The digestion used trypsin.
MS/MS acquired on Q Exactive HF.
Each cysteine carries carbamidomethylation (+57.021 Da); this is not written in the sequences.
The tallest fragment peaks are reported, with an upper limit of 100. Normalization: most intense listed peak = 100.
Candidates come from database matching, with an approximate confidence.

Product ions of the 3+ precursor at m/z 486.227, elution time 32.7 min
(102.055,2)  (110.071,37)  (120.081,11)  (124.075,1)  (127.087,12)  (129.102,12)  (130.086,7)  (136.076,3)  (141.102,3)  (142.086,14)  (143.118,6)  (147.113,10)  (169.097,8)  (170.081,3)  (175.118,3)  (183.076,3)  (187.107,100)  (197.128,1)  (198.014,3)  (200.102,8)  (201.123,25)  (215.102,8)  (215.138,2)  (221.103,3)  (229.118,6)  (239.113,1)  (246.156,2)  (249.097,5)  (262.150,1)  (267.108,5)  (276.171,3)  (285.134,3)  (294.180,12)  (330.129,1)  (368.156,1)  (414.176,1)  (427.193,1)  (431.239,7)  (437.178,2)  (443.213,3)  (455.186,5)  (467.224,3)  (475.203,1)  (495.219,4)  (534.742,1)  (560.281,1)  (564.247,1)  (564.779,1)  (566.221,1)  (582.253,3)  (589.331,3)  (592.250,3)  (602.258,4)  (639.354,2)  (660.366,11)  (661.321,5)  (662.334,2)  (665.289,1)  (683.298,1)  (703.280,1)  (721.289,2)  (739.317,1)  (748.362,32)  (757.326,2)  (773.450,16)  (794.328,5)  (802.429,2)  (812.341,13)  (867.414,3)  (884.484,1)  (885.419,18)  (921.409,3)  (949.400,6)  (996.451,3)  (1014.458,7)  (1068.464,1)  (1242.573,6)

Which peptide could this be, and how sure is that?
DVDLEHSTEHFK
Reliability: 99%
Alternatives: nothing close

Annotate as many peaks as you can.
102.055 imm E; 110.071 imm H; 120.081 imm F; 129.102 y1-H2O; 130.086 y1-NH3; 147.113 y1; 187.107 a2; 201.123 internal DL-CO; 215.102 b2; 229.118 internal DL; 239.113 internal EH-CO; 249.097 internal EH-H2O; 267.108 internal EH; 276.171 y2-H2O; 285.134 internal HF; 294.180 y2; 330.129 b3; 368.156 internal TEH; 414.176 internal EHF; 431.239 y3; 443.213 b4; 455.186 internal EHST; 467.224 internal LEHS; 495.219 internal DLEH; 560.281 y4; 582.253 b10²⁺; 748.362 y6; 867.414 y7-H2O; 885.419 y7; 996.451 y8-H2O; 1014.458 y8; 1242.573 y10

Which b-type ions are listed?
b2, b3, b4 and b10.

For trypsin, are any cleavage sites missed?
Count: 0.

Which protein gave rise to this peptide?
Protein transport protein sec16 (A0A5K4FBX4), residues 1089 to 1100 (not unique: other genes encoding it, 1).